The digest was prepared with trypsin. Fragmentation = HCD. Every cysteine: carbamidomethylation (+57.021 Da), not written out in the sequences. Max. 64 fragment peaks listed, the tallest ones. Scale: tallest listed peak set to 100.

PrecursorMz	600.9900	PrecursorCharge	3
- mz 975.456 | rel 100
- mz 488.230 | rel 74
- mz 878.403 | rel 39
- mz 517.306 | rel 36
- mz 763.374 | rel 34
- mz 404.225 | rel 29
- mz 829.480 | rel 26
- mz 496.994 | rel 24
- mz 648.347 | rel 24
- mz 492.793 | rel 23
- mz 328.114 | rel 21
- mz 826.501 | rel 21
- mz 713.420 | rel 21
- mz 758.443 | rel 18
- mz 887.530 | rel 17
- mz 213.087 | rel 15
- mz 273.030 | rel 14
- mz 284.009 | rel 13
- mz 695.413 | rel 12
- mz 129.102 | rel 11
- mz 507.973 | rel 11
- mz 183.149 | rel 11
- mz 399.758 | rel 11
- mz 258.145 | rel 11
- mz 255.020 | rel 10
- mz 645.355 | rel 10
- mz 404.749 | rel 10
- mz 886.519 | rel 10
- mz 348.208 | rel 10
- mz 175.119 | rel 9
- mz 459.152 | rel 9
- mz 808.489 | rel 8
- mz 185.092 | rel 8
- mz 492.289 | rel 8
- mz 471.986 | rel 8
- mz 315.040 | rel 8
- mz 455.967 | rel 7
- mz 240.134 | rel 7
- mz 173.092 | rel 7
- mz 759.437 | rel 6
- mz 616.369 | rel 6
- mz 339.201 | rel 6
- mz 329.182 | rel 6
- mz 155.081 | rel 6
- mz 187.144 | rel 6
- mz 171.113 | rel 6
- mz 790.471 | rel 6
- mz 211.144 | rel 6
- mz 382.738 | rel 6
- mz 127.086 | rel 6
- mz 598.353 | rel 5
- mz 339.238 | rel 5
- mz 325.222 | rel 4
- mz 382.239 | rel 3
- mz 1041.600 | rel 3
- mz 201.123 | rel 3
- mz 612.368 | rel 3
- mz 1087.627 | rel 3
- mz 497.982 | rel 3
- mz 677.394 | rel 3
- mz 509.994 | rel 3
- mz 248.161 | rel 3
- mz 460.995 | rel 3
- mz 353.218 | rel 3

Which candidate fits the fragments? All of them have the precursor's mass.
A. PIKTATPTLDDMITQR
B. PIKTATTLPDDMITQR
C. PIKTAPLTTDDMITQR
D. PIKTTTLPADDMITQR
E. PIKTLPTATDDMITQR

B: PIKTATTLPDDMITQR.

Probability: 99%
Fragment assignments:
  155.081 TA-H2O internal
  173.092 TA internal
  175.119 y1+
  183.149 a2+
  185.092 PD-CO internal
  211.144 b2+
  213.087 PD internal
  328.114 PDD internal
  339.238 b3+
  348.208 b7-H2O++
  404.225 y3+
  404.749 b8-H2O++
  459.152 PDDM internal
  488.230 y8++
  517.306 y4+
  612.368 b6+
  648.347 y5+
  695.413 b7-H2O+
  713.420 b7+
  763.374 y6+
  808.489 b8-H2O+
  826.501 b8+
  878.403 y7+
  975.456 y8+